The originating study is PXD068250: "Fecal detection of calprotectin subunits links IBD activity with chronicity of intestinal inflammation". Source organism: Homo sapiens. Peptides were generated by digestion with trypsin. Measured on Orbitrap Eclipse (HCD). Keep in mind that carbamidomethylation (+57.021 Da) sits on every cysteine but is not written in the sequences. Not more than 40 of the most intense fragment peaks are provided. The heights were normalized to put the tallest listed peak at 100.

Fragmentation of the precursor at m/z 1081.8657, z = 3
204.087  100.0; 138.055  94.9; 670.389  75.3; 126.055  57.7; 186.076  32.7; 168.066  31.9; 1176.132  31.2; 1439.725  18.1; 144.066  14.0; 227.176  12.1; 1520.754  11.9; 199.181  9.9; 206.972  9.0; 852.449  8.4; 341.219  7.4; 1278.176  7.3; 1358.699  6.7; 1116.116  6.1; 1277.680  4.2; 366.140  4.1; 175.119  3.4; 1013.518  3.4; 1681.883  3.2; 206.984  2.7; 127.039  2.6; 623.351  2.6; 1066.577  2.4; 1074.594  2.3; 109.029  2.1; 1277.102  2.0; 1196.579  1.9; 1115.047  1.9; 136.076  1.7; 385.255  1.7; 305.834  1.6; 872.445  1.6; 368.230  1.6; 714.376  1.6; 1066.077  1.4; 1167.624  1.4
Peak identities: 138.055 -> ox HexNAc fragment; 144.066 -> ox HexNAc fragment; 168.066 -> ox HexNAc-2H2O; 175.119 -> y_1; 186.076 -> ox HexNAc-H2O; 199.181 -> a_2; 204.087 -> ox HexNAc; 227.176 -> b_2; 366.140 -> ox HexHexNAc; 368.230 -> y_3-NH3; 385.255 -> y_3; 670.389 -> y_6; 872.445 -> y_8; 1074.594 -> Y0^2+; 1176.132 -> Y1^2+; 1277.680 -> Y2^2+; 1278.176 -> Y2^2+ iso1; 1358.699 -> Y3^2+; 1439.725 -> Y4^2+; 1520.754 -> Y5^2+
Interpretation: IIVPLNNREN[Glycan:HexNAc3Hex3]ISDPTSPLR
Estimated confidence: strong, 90%
Modifications: an N-glycan of composition HexNAc3Hex3 on N10
Monoisotopic mass: 3242.5665 Da
Error: +2.7 ppm
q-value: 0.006
Species: Homo sapiens
Precursor neutral mass: 3242.575 Da